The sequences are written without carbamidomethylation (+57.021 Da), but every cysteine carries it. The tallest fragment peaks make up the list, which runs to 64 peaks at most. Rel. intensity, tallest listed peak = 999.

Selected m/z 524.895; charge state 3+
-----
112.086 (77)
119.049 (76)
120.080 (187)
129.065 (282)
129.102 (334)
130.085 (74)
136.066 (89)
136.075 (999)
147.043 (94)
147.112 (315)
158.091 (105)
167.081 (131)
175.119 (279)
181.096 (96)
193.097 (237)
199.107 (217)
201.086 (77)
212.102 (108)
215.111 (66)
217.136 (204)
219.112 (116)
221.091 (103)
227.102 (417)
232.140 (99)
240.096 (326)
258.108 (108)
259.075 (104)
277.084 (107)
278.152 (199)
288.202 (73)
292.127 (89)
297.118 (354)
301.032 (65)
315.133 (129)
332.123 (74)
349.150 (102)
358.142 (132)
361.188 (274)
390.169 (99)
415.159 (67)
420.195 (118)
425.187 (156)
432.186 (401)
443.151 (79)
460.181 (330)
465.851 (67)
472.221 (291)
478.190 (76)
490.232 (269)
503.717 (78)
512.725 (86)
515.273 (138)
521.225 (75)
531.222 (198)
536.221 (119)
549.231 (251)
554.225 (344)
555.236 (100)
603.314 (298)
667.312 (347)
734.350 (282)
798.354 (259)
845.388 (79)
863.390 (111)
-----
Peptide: EQGYAPEMIEM(ox)MK (highly likely, 95%) or EQGYAPEMIEMM(ox)K (less likely, 5%)
Modifications: oxidation on M11
Elemental formula: C66H105N15O23S3
Calculated mass: 1571.6670 Da
Cleavages seen: 10 of 12
Neutral mass: 1571.663 Da
Order not shown by the fragments: E1-Q2, P6-E7
Explained peaks, assuming the first: 136.075 (imm Y), 227.102 (internal PE), 297.118 (b3-H2O), 667.312 (y5), 554.225 (y4), 129.102 (y1-H2O), 460.181 (b4-H2O), 240.096 (b2-H2O), 147.112 (y1), 603.314 (y5-CH4SO), 361.188 (y3-CH4SO), 490.232 (y4-CH4SO), 798.354 (y6), 549.231 (b5), 193.097 (internal GY-CO), 199.107 (internal PE-CO), 278.152 (y2), 531.222 (b5-H2O), 425.187 (y3), 358.142 (internal PEM), 315.133 (b3), 536.221 (y4-H2O), 258.108 (b2), 277.084 (internal EM(ox)), 259.075 (internal EM(ox)-H2O), 221.091 (internal GY), 349.150 (internal QGY), 390.169 (internal IEM(ox)), 292.127 (internal GYA), 512.725 (y8++), 503.717 (y8-H2O++), 478.190 (b4), 130.085 (y1-NH3)

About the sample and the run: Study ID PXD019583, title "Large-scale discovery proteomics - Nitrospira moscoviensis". Sample origin: Nitrospira moscoviensis. The sample: run type: fraction series; strain: M-1; genome: NZ_CP011801.1; material: cells; medium: NOB mineral salts medium with nitrite; setting: membrane bioreactor, steady state; extract: soluble protein fraction, high pH reversed-phase fractionated; fraction: high pH fraction 3. Protease used: trypsin. Recorded on Q Exactive.